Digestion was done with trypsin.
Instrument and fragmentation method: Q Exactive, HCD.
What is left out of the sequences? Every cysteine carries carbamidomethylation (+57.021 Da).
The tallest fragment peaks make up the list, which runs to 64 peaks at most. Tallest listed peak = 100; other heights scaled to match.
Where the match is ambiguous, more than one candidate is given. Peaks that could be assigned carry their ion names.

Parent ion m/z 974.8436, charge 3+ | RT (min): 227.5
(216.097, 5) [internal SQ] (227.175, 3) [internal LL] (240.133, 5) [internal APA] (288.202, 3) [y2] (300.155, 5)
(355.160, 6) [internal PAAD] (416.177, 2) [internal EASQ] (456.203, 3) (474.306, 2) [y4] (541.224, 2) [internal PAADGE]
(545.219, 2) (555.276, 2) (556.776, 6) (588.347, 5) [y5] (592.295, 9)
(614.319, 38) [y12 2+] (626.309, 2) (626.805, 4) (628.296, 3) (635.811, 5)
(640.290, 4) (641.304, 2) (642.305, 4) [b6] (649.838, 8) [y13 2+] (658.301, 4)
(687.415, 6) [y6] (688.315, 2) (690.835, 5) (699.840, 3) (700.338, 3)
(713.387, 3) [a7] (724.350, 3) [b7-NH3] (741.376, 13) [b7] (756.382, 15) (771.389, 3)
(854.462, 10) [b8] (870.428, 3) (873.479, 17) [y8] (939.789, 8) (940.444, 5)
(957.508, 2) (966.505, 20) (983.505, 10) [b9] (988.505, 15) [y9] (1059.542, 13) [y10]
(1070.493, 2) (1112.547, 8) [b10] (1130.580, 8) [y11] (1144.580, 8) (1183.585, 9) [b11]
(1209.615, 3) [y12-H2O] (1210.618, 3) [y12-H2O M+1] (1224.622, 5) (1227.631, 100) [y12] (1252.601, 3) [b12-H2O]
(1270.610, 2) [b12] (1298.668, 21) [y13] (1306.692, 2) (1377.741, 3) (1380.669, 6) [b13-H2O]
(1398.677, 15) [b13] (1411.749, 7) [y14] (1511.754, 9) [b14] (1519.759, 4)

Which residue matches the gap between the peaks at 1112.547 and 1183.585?
The gap is 71.038, which matches alanine (A), residue mass 71.037.

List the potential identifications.
LGLDDQVLEEASQLLAPAADGEVNSVIR 99%

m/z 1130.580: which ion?
m/z 1130.580 is due to y11, that is, the last 11 residues (AADGEVNSVIR), charge 1+.

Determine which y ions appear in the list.
y2, y4, y5, y6, y8, y9, y10, y11, y12, y13 and y14.

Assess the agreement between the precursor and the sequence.
The theoretical m/z is 974.8400, which gives an error of +3.7 ppm.